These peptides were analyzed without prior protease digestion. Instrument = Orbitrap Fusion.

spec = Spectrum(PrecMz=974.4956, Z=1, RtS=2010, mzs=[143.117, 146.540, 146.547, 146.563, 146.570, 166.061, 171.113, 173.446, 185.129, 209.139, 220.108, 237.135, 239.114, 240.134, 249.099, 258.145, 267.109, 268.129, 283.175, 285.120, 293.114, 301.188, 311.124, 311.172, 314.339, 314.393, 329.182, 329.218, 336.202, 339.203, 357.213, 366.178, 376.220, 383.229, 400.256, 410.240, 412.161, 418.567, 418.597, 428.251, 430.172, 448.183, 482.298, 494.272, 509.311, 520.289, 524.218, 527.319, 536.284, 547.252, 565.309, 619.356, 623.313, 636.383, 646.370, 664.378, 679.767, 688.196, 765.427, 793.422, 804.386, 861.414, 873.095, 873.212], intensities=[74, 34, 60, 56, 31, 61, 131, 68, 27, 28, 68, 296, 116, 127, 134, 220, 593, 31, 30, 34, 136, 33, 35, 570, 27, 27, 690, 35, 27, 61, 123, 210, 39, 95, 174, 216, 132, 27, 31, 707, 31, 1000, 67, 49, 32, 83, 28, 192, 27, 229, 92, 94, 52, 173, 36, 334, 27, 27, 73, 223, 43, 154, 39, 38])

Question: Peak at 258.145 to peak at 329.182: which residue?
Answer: The step is 71.037; alanine (A) has residue mass 71.037 and matches it.

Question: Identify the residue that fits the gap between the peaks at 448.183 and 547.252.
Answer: It works out to 99.069, which fits valine (V) (residue mass 99.068).

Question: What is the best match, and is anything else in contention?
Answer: AVSAVVHEY (prob. 99%)

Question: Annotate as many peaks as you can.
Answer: 311.124 (y2+), 448.183 (y3+), 547.252 (y4+), 804.386 (y7+), 171.113 (b2+), 258.145 (b3+), 329.182 (b4+), 428.251 (b5+), 527.319 (b6+), 664.378 (b7+), 793.422 (b8+), 293.114 (y2-H2O+), 430.172 (y3-H2O+), 311.172 (b4-H2O+), 410.240 (b5-H2O+), 509.311 (b6-H2O+), 646.370 (b7-H2O+), 143.117 (a2+), 301.188 (a4+), 400.256 (a5+), 636.383 (a7+), 765.427 (a8+), 209.139 (int(VH-CO)), 237.135 (int(VH)), 239.114 (int(HE-CO)), 249.099 (int(HE-H2O)), 267.109 (int(HE)), 336.202 (int(VVH)), 357.213 (int(VSAV)), 366.178 (int(VHE))

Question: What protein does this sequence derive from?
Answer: Sterol O-acyltransferase 1 (SOAT1, P35610), residues 454 to 462.

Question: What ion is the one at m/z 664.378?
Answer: m/z 664.378 is due to b7+, that is, the first 7 residues (AVSAVVH), charge 1+.

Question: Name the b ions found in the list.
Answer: b2, b3, b4, b5, b6, b7 and b8.

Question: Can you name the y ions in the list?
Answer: y2, y3, y4 and y7.